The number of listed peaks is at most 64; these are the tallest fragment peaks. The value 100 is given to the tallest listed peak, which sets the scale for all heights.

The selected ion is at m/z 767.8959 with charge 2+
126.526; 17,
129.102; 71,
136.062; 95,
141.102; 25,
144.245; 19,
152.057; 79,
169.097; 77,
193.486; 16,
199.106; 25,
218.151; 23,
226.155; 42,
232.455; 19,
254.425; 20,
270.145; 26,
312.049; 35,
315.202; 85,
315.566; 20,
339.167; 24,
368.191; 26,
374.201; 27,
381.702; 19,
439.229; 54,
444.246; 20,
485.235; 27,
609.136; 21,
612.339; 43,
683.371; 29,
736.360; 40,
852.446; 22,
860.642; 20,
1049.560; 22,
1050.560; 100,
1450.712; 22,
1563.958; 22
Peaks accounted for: a2+ 141.102, b2+ 169.097, y2+ 218.151, b3+ 270.145, y3+ 315.202, b4-H2O+ 339.167, PAGAA internal 368.191, PAGAAA internal 439.229, y4+ 444.246, b5+ 485.235, y6+ 612.339, y7+ 683.371, y12+ 1050.560
Candidates, best first:
1. APTSQPAGAAAPAEPKA | 0.99
PTMs: none | Elemental formula: C66H107N19O23 | Calculated mass: 1533.7787 Da | Backbone bonds with an ion: 8 of 16 | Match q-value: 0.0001 | Protein: Actin cytoskeleton protein (VIP1), putative (AFUA_2G10030, Q4X1G7) | Observed mass: 1533.777 Da | Termini: one end was not made by the enzyme | Residues the ladder does not order: A1-P2, S4-Q5, P6-A10, P12-A13, K16-A17

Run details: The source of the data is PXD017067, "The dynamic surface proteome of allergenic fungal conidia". Recorded for this sample: strain: CEA10; material: resting conidia. Cleaved with trypsin. The instrument in this experiment was Q Exactive.